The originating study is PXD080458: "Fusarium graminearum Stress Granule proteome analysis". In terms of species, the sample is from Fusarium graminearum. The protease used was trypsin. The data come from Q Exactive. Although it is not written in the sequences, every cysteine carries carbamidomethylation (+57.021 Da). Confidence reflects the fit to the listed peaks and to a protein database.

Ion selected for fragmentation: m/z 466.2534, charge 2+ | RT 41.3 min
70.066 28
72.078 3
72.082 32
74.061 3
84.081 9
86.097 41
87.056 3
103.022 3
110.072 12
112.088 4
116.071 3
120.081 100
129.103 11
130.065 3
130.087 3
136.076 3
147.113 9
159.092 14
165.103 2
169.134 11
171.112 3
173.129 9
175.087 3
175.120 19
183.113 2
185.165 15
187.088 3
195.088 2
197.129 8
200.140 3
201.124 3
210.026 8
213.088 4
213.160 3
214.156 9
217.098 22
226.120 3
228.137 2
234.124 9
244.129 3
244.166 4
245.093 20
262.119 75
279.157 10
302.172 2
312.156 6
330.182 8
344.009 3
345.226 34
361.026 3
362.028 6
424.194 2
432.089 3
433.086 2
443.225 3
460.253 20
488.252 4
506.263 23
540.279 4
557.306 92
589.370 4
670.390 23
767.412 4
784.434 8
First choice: FNLPDVAR (prob. 0.99)
Mods: none
Elemental formula: C42H66N12O12
Explained intensity: 69%
Bonds covered: 6 of 7
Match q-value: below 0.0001
From protein: 3-methyl-2-oxobutanoate dehydrogenase (2-methylpropanoyl-transferring) (FG08622.1, I1RWF5)
Protein positions: 386-393
Protein's organism: Gibberella zeae
Measured neutral mass: 930.492 Da
Order taken from the database: V6-A7
Peak assignments: {"175.120": "y1+", "345.226": "y3+", "460.253": "y4+", "557.306": "y5+", "279.157": "y5++", "670.390": "y6+", "784.434": "y7+", "262.119": "b2+", "443.225": "y4-NH3+", "540.279": "y5-NH3+", "767.412": "y7-NH3+", "245.093": "b2-NH3+", "234.124": "a2+", "171.112": "int. VA", "200.140": "int. NL-CO", "213.088": "int. PD", "228.137": "int. NL", "312.156": "int. PDV", "70.066": "Imm-P", "72.082": "Imm-V", "86.097": "Imm-L/I", "87.056": "Imm-N", "112.088": "Imm-R-NH3", "120.081": "Imm-F"}